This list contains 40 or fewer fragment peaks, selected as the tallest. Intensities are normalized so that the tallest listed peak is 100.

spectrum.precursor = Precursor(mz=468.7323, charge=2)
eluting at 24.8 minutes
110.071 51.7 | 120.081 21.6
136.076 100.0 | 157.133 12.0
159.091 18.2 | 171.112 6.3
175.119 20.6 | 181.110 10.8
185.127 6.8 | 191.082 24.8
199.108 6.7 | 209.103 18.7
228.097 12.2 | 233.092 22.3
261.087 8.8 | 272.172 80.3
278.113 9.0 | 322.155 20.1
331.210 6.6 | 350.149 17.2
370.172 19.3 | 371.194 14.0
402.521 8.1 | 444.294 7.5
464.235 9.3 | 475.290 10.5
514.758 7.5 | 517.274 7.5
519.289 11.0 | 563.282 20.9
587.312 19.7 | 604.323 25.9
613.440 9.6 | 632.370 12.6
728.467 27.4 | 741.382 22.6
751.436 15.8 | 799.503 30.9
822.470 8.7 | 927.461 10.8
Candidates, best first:
  YWISDPR	85%
  another sequence or form	15%
Formula: C44H61N11O12 | Mass error: -0.1 ppm | Share of listed intensity explained: 38% | Bond coverage: 3 of 6 | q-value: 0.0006
Fragment annotation:
110.071 51.7 none | 120.081 21.6 none
136.076 100.0 Y immonium | 157.133 12.0 none
159.091 18.2 W immonium | 171.112 6.3 none
175.119 20.6 y1 | 181.110 10.8 none
185.127 6.8 none | 191.082 24.8 none
199.108 6.7 none | 209.103 18.7 none
228.097 12.2 none | 233.092 22.3 none
261.087 8.8 none | 272.172 80.3 y2
278.113 9.0 none | 322.155 20.1 a2
331.210 6.6 none | 350.149 17.2 b2
370.172 19.3 y3-NH3 | 371.194 14.0 none
402.521 8.1 none | 444.294 7.5 none
464.235 9.3 none | 475.290 10.5 none
514.758 7.5 none | 517.274 7.5 none
519.289 11.0 none | 563.282 20.9 none
587.312 19.7 y5 | 604.323 25.9 none
613.440 9.6 none | 632.370 12.6 none
728.467 27.4 none | 741.382 22.6 none
751.436 15.8 none | 799.503 30.9 none
822.470 8.7 none | 927.461 10.8 none
Probable co-eluting peptide: YNPTWHC(+57.02)IVGR, charge 3, m/z 468.23; its peaks: b2 278.113, y3 331.210, y4 444.294, y5 604.323, y6 741.382, y7 927.461

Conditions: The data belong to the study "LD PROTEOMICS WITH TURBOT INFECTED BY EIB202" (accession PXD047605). Source species: Scophthalmus maximus. Sample details: material: liver lipid droplets; time: 48 hours post-injection; treatment: PBS injection (control). For digestion, trypsin was used. Tandem mass spectra were obtained on Q Exactive HF by means of HCD fragmentation.